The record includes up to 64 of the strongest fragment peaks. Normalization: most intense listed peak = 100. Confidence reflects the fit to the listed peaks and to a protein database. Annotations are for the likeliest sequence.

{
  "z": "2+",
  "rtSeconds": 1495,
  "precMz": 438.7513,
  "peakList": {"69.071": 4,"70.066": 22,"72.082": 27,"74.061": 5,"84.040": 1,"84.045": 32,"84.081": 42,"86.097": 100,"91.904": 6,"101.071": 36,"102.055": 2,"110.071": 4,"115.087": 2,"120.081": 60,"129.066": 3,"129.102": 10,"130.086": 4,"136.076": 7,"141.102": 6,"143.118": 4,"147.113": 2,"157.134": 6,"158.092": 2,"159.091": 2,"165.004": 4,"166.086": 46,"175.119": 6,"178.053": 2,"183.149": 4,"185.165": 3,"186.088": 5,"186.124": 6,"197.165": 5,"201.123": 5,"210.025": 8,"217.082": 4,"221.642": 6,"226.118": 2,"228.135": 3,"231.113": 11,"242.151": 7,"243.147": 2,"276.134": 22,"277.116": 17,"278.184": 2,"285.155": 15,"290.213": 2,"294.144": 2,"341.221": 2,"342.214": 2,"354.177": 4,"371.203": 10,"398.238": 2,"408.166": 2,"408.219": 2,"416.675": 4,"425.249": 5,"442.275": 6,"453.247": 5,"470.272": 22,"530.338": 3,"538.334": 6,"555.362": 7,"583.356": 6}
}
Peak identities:
86.097,imm L/I
120.081,imm F
166.086,y1
84.081,imm K-NH3
101.071,imm Q
84.045,imm Q-NH3
72.082,imm V
276.134,y2-H2O
470.272,b4
277.116,y2-NH3
285.155,GQV internal
371.203,b3
555.362,a5
242.151,IQ internal
583.356,b5
442.275,a4
186.124,b1
186.088,GQ internal
453.247,b4-NH3
354.177,b3-NH3
228.135,QV internal
294.144,y2
243.147,b2
158.092,GQ-CO internal
398.238,GQVI internal
226.118,b2-NH3
341.221,QVI internal
Candidate: (cam)-KGQVIQF
Confidence: 65%
Other possibilities: K(cam)GQVIQF - 20%
The fragments leave the site open.
Measured neutral mass: 875.488 Da

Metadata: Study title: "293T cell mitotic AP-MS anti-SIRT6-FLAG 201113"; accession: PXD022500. Sample origin: Homo sapiens. The sample: strain: HEK293T; material: cells; treatment: paclitaxel (mitotic arrest); time: mitosis; medium: DMEM with 10% fetal bovine serum; extract: anti-FLAG immunoprecipitation, in-gel digest. Digestion was done with trypsin. The mass spectrometer used was Q Exactive HF, with HCD as the fragmentation method.